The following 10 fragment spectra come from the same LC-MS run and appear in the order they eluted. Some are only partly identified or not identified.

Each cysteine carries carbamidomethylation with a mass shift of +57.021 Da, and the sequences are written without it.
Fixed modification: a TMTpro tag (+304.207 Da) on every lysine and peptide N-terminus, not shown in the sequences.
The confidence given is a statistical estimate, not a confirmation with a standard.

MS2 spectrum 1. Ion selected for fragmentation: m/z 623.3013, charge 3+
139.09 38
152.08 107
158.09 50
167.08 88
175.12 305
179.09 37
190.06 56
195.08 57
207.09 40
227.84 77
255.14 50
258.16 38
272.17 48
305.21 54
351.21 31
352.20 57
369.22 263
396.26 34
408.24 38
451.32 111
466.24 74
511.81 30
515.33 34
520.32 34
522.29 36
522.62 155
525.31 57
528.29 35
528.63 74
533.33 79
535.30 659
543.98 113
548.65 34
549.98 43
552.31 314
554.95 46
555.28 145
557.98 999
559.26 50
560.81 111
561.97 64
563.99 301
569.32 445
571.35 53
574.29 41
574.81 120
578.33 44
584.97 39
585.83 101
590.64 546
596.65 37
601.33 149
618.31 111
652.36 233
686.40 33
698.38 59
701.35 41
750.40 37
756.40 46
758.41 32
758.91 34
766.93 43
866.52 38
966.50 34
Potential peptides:
1. ARPAPS[Phospho]RDPS[Phospho]PPR	very high, 99%
Explained intensity: 37% | From protein: Nucleolar MIF4G domain-containing protein 1 (NOM1, Q5C9Z4)
Ion assignments:
139.09 38 n/a
152.08 107 n/a
158.09 50 y1-NH3
167.08 88 n/a
175.12 305 y1
179.09 37 n/a
190.06 56 n/a
195.08 57 n/a
207.09 40 n/a
227.84 77 n/a
255.14 50 y2-NH3
258.16 38 n/a
272.17 48 y2
305.21 54 cleaved tag
351.21 31 y3-H2O
352.20 57 y3-NH3
369.22 263 y3
396.26 34 n/a
408.24 38 n/a
451.32 111 n/a
466.24 74 n/a
511.81 30 b7-H3PO4 2+
515.33 34 b2-NH3
520.32 34 n/a
522.29 36 n/a
522.62 155 n/a
525.31 57 n/a
528.29 35 n/a
528.63 74 n/a
533.33 79 n/a
535.30 659 y5-H3PO4
543.98 113 n/a
548.65 34 n/a
549.98 43 n/a
552.31 314 n/a
554.95 46 n/a
555.28 145 n/a
557.98 999 n/a
559.26 50 n/a
560.81 111 n/a
561.97 64 n/a
563.99 301 n/a
569.32 445 b8-H3PO4 2+
571.35 53 n/a
574.29 41 n/a
574.81 120 n/a
578.33 44 n/a
584.97 39 n/a
585.83 101 n/a
590.64 546 precursor-H3PO4 3+
596.65 37 n/a
601.33 149 n/a
618.31 111 b8 2+
652.36 233 n/a
686.40 33 n/a
698.38 59 n/a
701.35 41 b10-H3PO4 2+
750.40 37 n/a
756.40 46 n/a
758.41 32 n/a
758.91 34 n/a
766.93 43 n/a
866.52 38 b6-H3PO4
966.50 34 n/a

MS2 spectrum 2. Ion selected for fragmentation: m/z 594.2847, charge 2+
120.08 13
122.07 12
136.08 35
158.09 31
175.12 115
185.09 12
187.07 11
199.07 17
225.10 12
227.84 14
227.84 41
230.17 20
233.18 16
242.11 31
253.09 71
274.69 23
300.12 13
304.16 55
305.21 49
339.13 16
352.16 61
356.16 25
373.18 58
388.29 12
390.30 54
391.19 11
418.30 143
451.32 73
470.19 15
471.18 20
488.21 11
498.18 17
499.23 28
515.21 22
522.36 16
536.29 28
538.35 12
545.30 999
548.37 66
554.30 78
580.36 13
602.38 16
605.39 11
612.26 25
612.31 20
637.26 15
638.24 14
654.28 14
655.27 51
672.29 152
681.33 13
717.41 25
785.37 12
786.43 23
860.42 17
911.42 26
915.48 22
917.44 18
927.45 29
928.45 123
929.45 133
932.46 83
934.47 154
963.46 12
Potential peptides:
1. LPSDS[Phospho]ER	very high, 99%
Explained intensity: 53% | From protein: Msx2-interacting protein (SPEN, Q96T58)
Ion assignments:
120.08 13 n/a
122.07 12 n/a
136.08 35 n/a
158.09 31 y1-NH3
175.12 115 y1
185.09 12 int PS
187.07 11 n/a
199.07 17 n/a
225.10 12 n/a
227.84 14 n/a
227.84 41 n/a
230.17 20 n/a
233.18 16 n/a
242.11 31 n/a
253.09 71 n/a
274.69 23 n/a
300.12 13 int PSD
304.16 55 y2
305.21 49 cleaved tag
339.13 16 n/a
352.16 61 n/a
356.16 25 n/a
373.18 58 y3-H3PO4
388.29 12 n/a
390.30 54 a1
391.19 11 n/a
418.30 143 b1
451.32 73 n/a
470.19 15 n/a
471.18 20 n/a
488.21 11 y4-H3PO4
498.18 17 n/a
499.23 28 n/a
515.21 22 n/a
522.36 16 n/a
536.29 28 n/a
538.35 12 n/a
545.30 999 precursor-H3PO4 2+
548.37 66 n/a
554.30 78 n/a
580.36 13 n/a
602.38 16 b3
605.39 11 n/a
612.26 25 n/a
612.31 20 n/a
637.26 15 n/a
638.24 14 n/a
654.28 14 n/a
655.27 51 n/a
672.29 152 y6-H3PO4
681.33 13 n/a
717.41 25 b4
785.37 12 n/a
786.43 23 b5-H3PO4
860.42 17 n/a
911.42 26 n/a
915.48 22 b6-H3PO4
917.44 18 n/a
927.45 29 n/a
928.45 123 n/a
929.45 133 n/a
932.46 83 n/a
934.47 154 n/a
963.46 12 n/a

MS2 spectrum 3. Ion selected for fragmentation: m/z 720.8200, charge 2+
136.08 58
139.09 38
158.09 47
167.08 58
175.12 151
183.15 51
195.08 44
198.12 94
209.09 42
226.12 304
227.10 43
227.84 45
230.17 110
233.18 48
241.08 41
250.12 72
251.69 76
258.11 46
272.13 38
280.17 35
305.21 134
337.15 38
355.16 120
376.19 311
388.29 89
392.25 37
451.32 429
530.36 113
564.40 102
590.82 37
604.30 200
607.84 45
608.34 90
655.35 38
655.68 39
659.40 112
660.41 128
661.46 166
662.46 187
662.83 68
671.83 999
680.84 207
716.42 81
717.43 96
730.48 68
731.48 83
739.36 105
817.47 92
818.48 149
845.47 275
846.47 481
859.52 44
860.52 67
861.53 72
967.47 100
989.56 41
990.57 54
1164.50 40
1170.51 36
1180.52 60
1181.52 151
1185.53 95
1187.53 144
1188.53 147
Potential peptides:
1. SYS[Phospho]DLDSNR	high, 90%
2. S[Phospho]YSDLDSNR	very low, 10%
Localization is not certain.
Explained intensity: 29% | From protein: Peroxisome proliferator-activated receptor gamma coactivator-related protein 1 (PPRC1, Q5VV67)
Ion assignments for the first candidate:
136.08 58 imm(Y)
139.09 38 n/a
158.09 47 y1-NH3
167.08 58 n/a
175.12 151 y1
183.15 51 n/a
195.08 44 n/a
198.12 94 n/a
209.09 42 n/a
226.12 304 n/a
227.10 43 n/a
227.84 45 n/a
230.17 110 n/a
233.18 48 n/a
241.08 41 n/a
250.12 72 n/a
251.69 76 n/a
258.11 46 n/a
272.13 38 y2-NH3
280.17 35 n/a
305.21 134 cleaved tag
337.15 38 n/a
355.16 120 n/a
376.19 311 y3
388.29 89 n/a
392.25 37 b1
451.32 429 n/a
530.36 113 n/a
564.40 102 n/a
590.82 37 n/a
604.30 200 y5
607.84 45 n/a
608.34 90 n/a
655.35 38 n/a
655.68 39 n/a
659.40 112 n/a
660.41 128 n/a
661.46 166 n/a
662.46 187 n/a
662.83 68 n/a
671.83 999 precursor-H3PO4 2+
680.84 207 n/a
716.42 81 n/a
717.43 96 n/a
730.48 68 n/a
731.48 83 n/a
739.36 105 b4-H3PO4
817.47 92 n/a
818.48 149 n/a
845.47 275 n/a
846.47 481 n/a
859.52 44 n/a
860.52 67 n/a
861.53 72 n/a
967.47 100 b6-H3PO4
989.56 41 n/a
990.57 54 n/a
1164.50 40 n/a
1170.51 36 n/a
1180.52 60 n/a
1181.52 151 n/a
1185.53 95 n/a
1187.53 144 n/a
1188.53 147 n/a

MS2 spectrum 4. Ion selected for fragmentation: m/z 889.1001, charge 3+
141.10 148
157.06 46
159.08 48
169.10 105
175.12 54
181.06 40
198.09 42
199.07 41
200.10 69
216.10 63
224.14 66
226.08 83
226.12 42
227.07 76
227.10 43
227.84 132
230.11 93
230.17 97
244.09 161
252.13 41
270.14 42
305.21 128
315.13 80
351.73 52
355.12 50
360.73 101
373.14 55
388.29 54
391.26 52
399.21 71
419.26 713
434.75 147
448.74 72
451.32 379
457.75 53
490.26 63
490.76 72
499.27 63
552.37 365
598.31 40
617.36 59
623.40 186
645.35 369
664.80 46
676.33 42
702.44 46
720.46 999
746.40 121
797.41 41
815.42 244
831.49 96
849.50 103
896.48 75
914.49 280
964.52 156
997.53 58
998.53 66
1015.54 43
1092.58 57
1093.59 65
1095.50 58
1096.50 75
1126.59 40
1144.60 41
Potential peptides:
1. NPETS[Phospho]VTQSSSAQDEPATK	very high, 98%
Explained intensity: 77% | From protein: Pre-mRNA-splicing factor CWC22 homolog (CWC22, Q9HCG8)
Ion assignments:
141.10 148 int PA-CO
157.06 46 n/a
159.08 48 int SA
169.10 105 int PA
175.12 54 n/a
181.06 40 n/a
198.09 42 int QS-H2O
199.07 41 n/a
200.10 69 int AQ
216.10 63 int QS
224.14 66 n/a
226.08 83 n/a
226.12 42 n/a
227.07 76 n/a
227.10 43 int PE
227.84 132 n/a
230.11 93 int TQ
230.17 97 n/a
244.09 161 int QD
252.13 41 int PAT-H2O
270.14 42 int PAT
305.21 128 cleaved tag
315.13 80 int AQD
351.73 52 y4-H2O 2+
355.12 50 int QDE-H2O
360.73 101 y4 2+
373.14 55 int QDE
388.29 54 n/a
391.26 52 a1
399.21 71 n/a
419.26 713 b1
434.75 147 n/a
448.74 72 n/a
451.32 379 y1
457.75 53 n/a
490.26 63 n/a
490.76 72 n/a
499.27 63 n/a
552.37 365 y2
598.31 40 n/a
617.36 59 a3
623.40 186 y3
645.35 369 b3
664.80 46 n/a
676.33 42 n/a
702.44 46 y4-H2O
720.46 999 y4
746.40 121 b4
797.41 41 n/a
815.42 244 b5-H3PO4
831.49 96 y5-H2O
849.50 103 y5
896.48 75 n/a
914.49 280 b6-H3PO4
964.52 156 y6
997.53 58 n/a
998.53 66 n/a
1015.54 43 b7-H3PO4
1092.58 57 y7
1093.59 65 y7 iso1
1095.50 58 b7-H2O
1096.50 75 b7-H2O iso1
1126.59 40 n/a
1144.60 41 n/a

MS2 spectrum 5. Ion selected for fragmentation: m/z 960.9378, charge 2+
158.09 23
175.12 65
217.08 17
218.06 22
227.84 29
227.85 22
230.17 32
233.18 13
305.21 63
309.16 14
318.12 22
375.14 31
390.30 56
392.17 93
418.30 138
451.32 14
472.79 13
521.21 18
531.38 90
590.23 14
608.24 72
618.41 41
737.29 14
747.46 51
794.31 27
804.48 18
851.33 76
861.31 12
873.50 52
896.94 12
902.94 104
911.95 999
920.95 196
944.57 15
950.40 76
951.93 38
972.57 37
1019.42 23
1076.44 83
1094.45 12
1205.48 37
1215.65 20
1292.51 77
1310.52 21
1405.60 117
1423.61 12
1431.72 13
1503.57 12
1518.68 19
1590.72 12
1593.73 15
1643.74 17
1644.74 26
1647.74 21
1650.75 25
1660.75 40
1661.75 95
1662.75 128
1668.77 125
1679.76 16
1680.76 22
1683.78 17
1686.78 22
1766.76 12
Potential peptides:
1. LLSEGS[Phospho]VGGESEGCR	very high, 99%
Explained intensity: 69% | From protein: Rho family-interacting cell polarization regulator 2 (RIPOR2, Q9Y4F9)
Ion assignments:
158.09 23 y1-NH3
175.12 65 y1
217.08 17 int SE
218.06 22 int GC
227.84 29 n/a
227.85 22 n/a
230.17 32 n/a
233.18 13 n/a
305.21 63 cleaved tag
309.16 14 n/a
318.12 22 y2-NH3
375.14 31 y3-NH3
390.30 56 a1
392.17 93 y3
418.30 138 b1
451.32 14 n/a
472.79 13 n/a
521.21 18 y4
531.38 90 b2
590.23 14 y5-H2O
608.24 72 y5
618.41 41 b3
737.29 14 y6
747.46 51 b4
794.31 27 y7
804.48 18 b5
851.33 76 y8
861.31 12 n/a
873.50 52 b6-H3PO4
896.94 12 n/a
902.94 104 n/a
911.95 999 precursor-H3PO4 2+
920.95 196 n/a
944.57 15 n/a
950.40 76 y9
951.93 38 precursor-H2O 2+
972.57 37 b7-H3PO4
1019.42 23 y10-H3PO4
1076.44 83 y11-H3PO4
1094.45 12 n/a
1205.48 37 y12-H3PO4
1215.65 20 b10-H3PO4
1292.51 77 y13-H3PO4
1310.52 21 n/a
1405.60 117 y14-H3PO4
1423.61 12 n/a
1431.72 13 b12-H3PO4
1503.57 12 y14
1518.68 19 n/a
1590.72 12 n/a
1593.73 15 n/a
1643.74 17 n/a
1644.74 26 n/a
1647.74 21 n/a
1650.75 25 n/a
1660.75 40 n/a
1661.75 95 n/a
1662.75 128 n/a
1668.77 125 n/a
1679.76 16 n/a
1680.76 22 n/a
1683.78 17 n/a
1686.78 22 n/a
1766.76 12 n/a

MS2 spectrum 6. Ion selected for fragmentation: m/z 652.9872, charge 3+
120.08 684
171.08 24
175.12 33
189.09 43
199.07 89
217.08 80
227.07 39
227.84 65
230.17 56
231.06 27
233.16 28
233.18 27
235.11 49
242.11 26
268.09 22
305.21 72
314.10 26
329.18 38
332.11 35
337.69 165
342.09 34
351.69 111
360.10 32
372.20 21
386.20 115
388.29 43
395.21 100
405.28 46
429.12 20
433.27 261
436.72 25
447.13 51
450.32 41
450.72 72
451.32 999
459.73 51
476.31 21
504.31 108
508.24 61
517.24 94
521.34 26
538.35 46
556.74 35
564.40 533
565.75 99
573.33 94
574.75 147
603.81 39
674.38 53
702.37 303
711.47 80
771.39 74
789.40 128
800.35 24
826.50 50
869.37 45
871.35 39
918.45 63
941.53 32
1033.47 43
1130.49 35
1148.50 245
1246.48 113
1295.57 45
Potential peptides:
1. QAS[Phospho]ESEDDFIK	very high, 99%
Explained intensity: 70% | From protein: Ubinuclein-1 (UBN1, Q9NPG3)
Ion assignments:
120.08 684 imm(F)
171.08 24 n/a
175.12 33 n/a
189.09 43 int ES-CO
199.07 89 int ES-H2O
217.08 80 int ES
227.07 39 n/a
227.84 65 n/a
230.17 56 n/a
231.06 27 int DD
233.16 28 n/a
233.18 27 n/a
235.11 49 n/a
242.11 26 n/a
268.09 22 n/a
305.21 72 cleaved tag
314.10 26 int SED-H2O
329.18 38 n/a
332.11 35 int SED
337.69 165 n/a
342.09 34 int EDD-H2O
351.69 111 n/a
360.10 32 int EDD
372.20 21 n/a
386.20 115 n/a
388.29 43 n/a
395.21 100 n/a
405.28 46 a1
429.12 20 n/a
433.27 261 b1
436.72 25 n/a
447.13 51 int SEDD
450.32 41 n/a
450.72 72 n/a
451.32 999 y1
459.73 51 n/a
476.31 21 a2
504.31 108 b2
508.24 61 n/a
517.24 94 n/a
521.34 26 n/a
538.35 46 n/a
556.74 35 n/a
564.40 533 y2
565.75 99 n/a
573.33 94 b3-H3PO4
574.75 147 n/a
603.81 39 n/a
674.38 53 n/a
702.37 303 b4-H3PO4
711.47 80 y3
771.39 74 n/a
789.40 128 b5-H3PO4
800.35 24 b4
826.50 50 y4
869.37 45 b5-H2O
871.35 39 n/a
918.45 63 b6-H3PO4
941.53 32 y5
1033.47 43 b7-H3PO4
1130.49 35 n/a
1148.50 245 b8-H3PO4
1246.48 113 b8
1295.57 45 b9-H3PO4

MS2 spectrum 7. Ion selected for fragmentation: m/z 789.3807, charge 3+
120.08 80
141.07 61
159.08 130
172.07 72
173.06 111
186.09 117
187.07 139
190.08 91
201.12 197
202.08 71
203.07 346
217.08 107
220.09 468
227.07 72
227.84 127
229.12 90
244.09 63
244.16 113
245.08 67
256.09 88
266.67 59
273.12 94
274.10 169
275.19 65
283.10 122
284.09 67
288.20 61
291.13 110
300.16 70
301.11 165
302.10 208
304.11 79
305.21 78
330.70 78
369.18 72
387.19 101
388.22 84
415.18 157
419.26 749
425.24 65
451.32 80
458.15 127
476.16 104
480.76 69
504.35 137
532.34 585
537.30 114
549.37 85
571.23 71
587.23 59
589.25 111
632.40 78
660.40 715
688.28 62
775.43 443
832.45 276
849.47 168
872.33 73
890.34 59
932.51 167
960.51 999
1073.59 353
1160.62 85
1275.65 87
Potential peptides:
1. NLQDGQISDTGDLGEDIASN	very high, 99%
Explained intensity: 78% | From protein: Kinesin-like protein KIF21A (KIF21A, Q7Z4S6)
Ion assignments:
120.08 80 n/a
141.07 61 int TG-H2O
159.08 130 int TG
172.07 72 n/a
173.06 111 int DG
186.09 117 int GQ
187.07 139 int GE
190.08 91 n/a
201.12 197 int IS
202.08 71 y2-H2O
203.07 346 y2-NH3
217.08 107 int DT
220.09 468 y2
227.07 72 int ED-H2O
227.84 127 n/a
229.12 90 int DL
244.09 63 int QD
244.16 113 n/a
245.08 67 int ED
256.09 88 n/a
266.67 59 n/a
273.12 94 y3-H2O
274.10 169 y3-NH3
275.19 65 n/a
283.10 122 n/a
284.09 67 int GED-H2O
288.20 61 n/a
291.13 110 y3
300.16 70 int LGE
301.11 165 int QDG
302.10 208 int GED
304.11 79 int SDT
305.21 78 cleaved tag
330.70 78 n/a
369.18 72 n/a
387.19 101 y4-NH3
388.22 84 n/a
415.18 157 int DLGE
419.26 749 b1
425.24 65 n/a
451.32 80 n/a
458.15 127 n/a
476.16 104 n/a
480.76 69 n/a
504.35 137 a2
532.34 585 b2
537.30 114 n/a
549.37 85 n/a
571.23 71 n/a
587.23 59 n/a
589.25 111 n/a
632.40 78 a3
660.40 715 b3
688.28 62 y7-NH3
775.43 443 b4
832.45 276 b5
849.47 168 n/a
872.33 73 n/a
890.34 59 n/a
932.51 167 a6
960.51 999 b6
1073.59 353 b7
1160.62 85 b8
1275.65 87 b9

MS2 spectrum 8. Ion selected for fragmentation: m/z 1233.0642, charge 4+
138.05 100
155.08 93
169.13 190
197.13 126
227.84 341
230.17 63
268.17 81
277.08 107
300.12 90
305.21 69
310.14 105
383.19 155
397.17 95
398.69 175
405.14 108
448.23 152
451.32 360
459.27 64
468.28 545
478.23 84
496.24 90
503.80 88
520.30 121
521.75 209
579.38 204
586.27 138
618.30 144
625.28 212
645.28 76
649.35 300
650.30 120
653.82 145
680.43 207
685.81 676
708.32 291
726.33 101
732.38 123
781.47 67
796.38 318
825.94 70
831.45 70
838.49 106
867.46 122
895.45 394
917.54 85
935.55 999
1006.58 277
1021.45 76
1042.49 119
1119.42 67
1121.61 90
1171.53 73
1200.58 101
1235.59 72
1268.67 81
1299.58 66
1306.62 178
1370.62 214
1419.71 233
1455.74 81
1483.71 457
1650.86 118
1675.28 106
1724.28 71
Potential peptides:
1. SQEM[Oxidation]VM[Oxidation]EQAIPPDSVETPTDSETDGST[Phospho]PVADFDAPGTTQK	low, 45%
2. SQEM[Oxidation]VM[Oxidation]EQAIPPDSVET[Phospho]PTDSETDGSTPVADFDAPGTTQK	very low, 20%
3. SQEM[Oxidation]VM[Oxidation]EQAIPPDS[Phospho]VETPTDSETDGSTPVADFDAPGTTQK	very low, 10%
4. SQEM[Oxidation]VM[Oxidation]EQAIPPDSVETPTDS[Phospho]ETDGSTPVADFDAPGTTQK	very low, 10%
Localization is not certain.
From protein: A-kinase anchor protein 12 (AKAP12, Q02952)
Ion assignments for the first candidate:
138.05 100 n/a
155.08 93 int PG
169.13 190 int PV-CO
197.13 126 int PV
227.84 341 n/a
230.17 63 n/a
268.17 81 int PVA
277.08 107 int EM[Oxidation]
300.12 90 int PDS
305.21 69 cleaved tag
310.14 105 int PPD
383.19 155 int PVAD
397.17 95 int PPDS
398.69 175 n/a
405.14 108 int QEM[Oxidation]
448.23 152 n/a
451.32 360 y1
459.27 64 y6-H2O 2+
468.28 545 y6 2+
478.23 84 n/a
496.24 90 int PPDSV
503.80 88 y7 2+
520.30 121 b2
521.75 209 n/a
579.38 204 y2
586.27 138 n/a
618.30 144 n/a
625.28 212 int PPDSVE
645.28 76 int PVADFD
649.35 300 b3
650.30 120 n/a
653.82 145 n/a
680.43 207 y3
685.81 676 n/a
708.32 291 n/a
726.33 101 n/a
732.38 123 b4-CH4SO
781.47 67 y4
796.38 318 b4
825.94 70 y13 2+
831.45 70 b5-CH4SO
838.49 106 y5
867.46 122 y14-H3PO4 2+
895.45 394 b5
917.54 85 y6-H2O
935.55 999 y6
1006.58 277 y7
1021.45 76 n/a
1042.49 119 b6
1119.42 67 n/a
1121.61 90 y8
1171.53 73 b7
1200.58 101 n/a
1235.59 72 b8-CH4SO
1268.67 81 y9
1299.58 66 b8
1306.62 178 b9-CH4SO
1370.62 214 b9
1419.71 233 b10-CH4SO
1455.74 81 n/a
1483.71 457 b10
1650.86 118 y13
1675.28 106 n/a
1724.28 71 n/a

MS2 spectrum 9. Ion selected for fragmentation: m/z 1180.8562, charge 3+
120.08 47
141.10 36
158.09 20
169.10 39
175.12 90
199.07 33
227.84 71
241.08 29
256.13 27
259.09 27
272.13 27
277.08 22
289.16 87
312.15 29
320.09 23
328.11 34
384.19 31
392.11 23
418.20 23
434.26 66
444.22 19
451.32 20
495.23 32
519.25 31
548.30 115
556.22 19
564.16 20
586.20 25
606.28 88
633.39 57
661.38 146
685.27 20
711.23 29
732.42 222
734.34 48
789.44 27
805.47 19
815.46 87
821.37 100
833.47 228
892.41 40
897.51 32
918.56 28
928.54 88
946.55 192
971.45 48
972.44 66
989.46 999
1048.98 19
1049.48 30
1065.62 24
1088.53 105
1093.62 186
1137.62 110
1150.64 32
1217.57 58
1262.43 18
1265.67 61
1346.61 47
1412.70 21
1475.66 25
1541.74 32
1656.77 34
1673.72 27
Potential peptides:
1. ENLATLFGDM[Oxidation]EDLT[Phospho]DEEEVPASQSTENR	very high, 99%
Explained intensity: 88% | From protein: Protein MCM10 homolog (MCM10, Q7L590)
Ion assignments:
120.08 47 imm(F)
141.10 36 int PA-CO
158.09 20 y1-NH3
169.10 39 int PA
175.12 90 y1
199.07 33 n/a
227.84 71 n/a
241.08 29 int EE-H2O
256.13 27 int PAS
259.09 27 int EE
272.13 27 y2-NH3
277.08 22 int M[Oxidation]E
289.16 87 y2
312.15 29 n/a
320.09 23 int GDM[Oxidation]
328.11 34 n/a
384.19 31 int PASQ
392.11 23 int DM[Oxidation]E
418.20 23 y3
434.26 66 b1
444.22 19 n/a
451.32 20 n/a
495.23 32 y9 2+
519.25 31 y4
548.30 115 b2
556.22 19 n/a
564.16 20 n/a
586.20 25 n/a
606.28 88 y5
633.39 57 a3
661.38 146 b3
685.27 20 n/a
711.23 29 n/a
732.42 222 b4
734.34 48 y6
789.44 27 n/a
805.47 19 a5
815.46 87 b5-H2O
821.37 100 y7
833.47 228 b5
892.41 40 y8
897.51 32 n/a
918.56 28 a6
928.54 88 b6-H2O
946.55 192 b6
971.45 48 y9-H2O
972.44 66 y9-NH3
989.46 999 y9
1048.98 19 n/a
1049.48 30 n/a
1065.62 24 a7
1088.53 105 y10
1093.62 186 b7
1137.62 110 n/a
1150.64 32 b8
1217.57 58 y11
1262.43 18 n/a
1265.67 61 b9
1346.61 47 y12
1412.70 21 b10
1475.66 25 y13
1541.74 32 b11
1656.77 34 b12
1673.72 27 y15-H3PO4

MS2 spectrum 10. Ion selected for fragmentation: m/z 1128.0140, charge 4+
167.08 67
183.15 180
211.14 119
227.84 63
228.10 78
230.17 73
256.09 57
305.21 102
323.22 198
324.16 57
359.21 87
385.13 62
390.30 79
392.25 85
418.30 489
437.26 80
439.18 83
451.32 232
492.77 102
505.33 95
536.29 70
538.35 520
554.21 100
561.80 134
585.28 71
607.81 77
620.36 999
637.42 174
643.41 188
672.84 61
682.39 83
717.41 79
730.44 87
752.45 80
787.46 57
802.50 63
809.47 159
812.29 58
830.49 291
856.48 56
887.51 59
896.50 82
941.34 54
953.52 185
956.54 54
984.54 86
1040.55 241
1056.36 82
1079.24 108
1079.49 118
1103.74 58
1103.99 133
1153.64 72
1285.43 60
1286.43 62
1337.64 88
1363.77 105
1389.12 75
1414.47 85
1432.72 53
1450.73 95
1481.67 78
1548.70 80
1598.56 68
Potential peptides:
1. LPQSGS[Phospho]QSS[Phospho]VIPSPPEDDEEEDNDEPLLSGSGDVSK	high, 90%
Explained intensity: 50% | From protein: Rab GTPase-activating protein 1 (RABGAP1, Q9Y3P9)
Ion assignments:
167.08 67 n/a
183.15 180 int IP-CO
211.14 119 int IP
227.84 63 n/a
228.10 78 n/a
230.17 73 n/a
256.09 57 n/a
305.21 102 cleaved tag
323.22 198 n/a
324.16 57 int PPE
359.21 87 n/a
385.13 62 n/a
390.30 79 a1
392.25 85 n/a
418.30 489 b1
437.26 80 n/a
439.18 83 int PPED
451.32 232 y1
492.77 102 n/a
505.33 95 n/a
536.29 70 n/a
538.35 520 y2
554.21 100 int PPEDD
561.80 134 n/a
585.28 71 n/a
607.81 77 n/a
620.36 999 n/a
637.42 174 y3
643.41 188 b3
672.84 61 n/a
682.39 83 y11 2+
717.41 79 n/a
730.44 87 b4
752.45 80 y4
787.46 57 b5
802.50 63 n/a
809.47 159 y5
812.29 58 n/a
830.49 291 n/a
856.48 56 b6-H3PO4
887.51 59 n/a
896.50 82 y6
941.34 54 n/a
953.52 185 y7
956.54 54 n/a
984.54 86 b7-H3PO4
1040.55 241 y8
1056.36 82 n/a
1079.24 108 n/a
1079.49 118 n/a
1103.74 58 n/a
1103.99 133 n/a
1153.64 72 y9
1285.43 60 n/a
1286.43 62 n/a
1337.64 88 b10-H3PO4
1363.77 105 y11
1389.12 75 y23 2+
1414.47 85 n/a
1432.72 53 n/a
1450.73 95 b11-H3PO4
1481.67 78 n/a
1548.70 80 b11
1598.56 68 n/a

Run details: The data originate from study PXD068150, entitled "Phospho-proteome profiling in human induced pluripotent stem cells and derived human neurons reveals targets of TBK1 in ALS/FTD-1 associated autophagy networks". The sample comes from Homo sapiens. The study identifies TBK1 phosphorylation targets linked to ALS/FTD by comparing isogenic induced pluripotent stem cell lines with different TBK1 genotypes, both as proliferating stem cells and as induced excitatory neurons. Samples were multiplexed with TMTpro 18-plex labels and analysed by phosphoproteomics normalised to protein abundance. Recorded for this sample: method: TMTpro 18-plex, Orbitrap HCD MS2. Digested with trypsin. Fragmentation was carried out by HCD.